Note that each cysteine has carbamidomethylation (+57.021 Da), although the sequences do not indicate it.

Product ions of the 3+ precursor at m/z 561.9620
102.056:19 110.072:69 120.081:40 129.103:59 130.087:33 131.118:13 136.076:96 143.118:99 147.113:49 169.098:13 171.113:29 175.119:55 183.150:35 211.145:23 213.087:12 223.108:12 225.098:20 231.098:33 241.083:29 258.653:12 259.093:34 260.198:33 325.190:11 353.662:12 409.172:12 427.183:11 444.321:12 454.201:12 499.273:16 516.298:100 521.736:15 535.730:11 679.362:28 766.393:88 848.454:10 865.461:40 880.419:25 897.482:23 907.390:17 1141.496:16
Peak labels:
  147.113 y1 +K
  260.198 y2 +L
  444.321 y4 +AL
  171.113 b2 +AV
  129.103 y1-H2O
  130.087 y1-NH3
  143.118 a2
  102.056 immonium E
  110.072 immonium H
  136.076 immonium Y
Candidate peptides:
1) AVPLNHEDSNYALLK	high, 90%
Monoisotopic mass: 1682.8628 Da; Share of listed intensity explained: 39%; Bonds covered: 4 of 14; Source protein: 6-phosphogluconolactonase (ppm-1, Q7RYP0); Organism: Neurospora crassa; Stretches of unproven order: A1-V2, P3-Y11, A12-L13

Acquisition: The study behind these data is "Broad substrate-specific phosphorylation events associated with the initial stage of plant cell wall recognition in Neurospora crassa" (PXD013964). The biological source of the sample is Neurospora crassa. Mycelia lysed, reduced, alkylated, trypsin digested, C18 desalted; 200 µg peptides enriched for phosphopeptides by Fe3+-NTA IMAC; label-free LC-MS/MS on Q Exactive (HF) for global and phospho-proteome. Proteins were subjected to digestion with trypsin.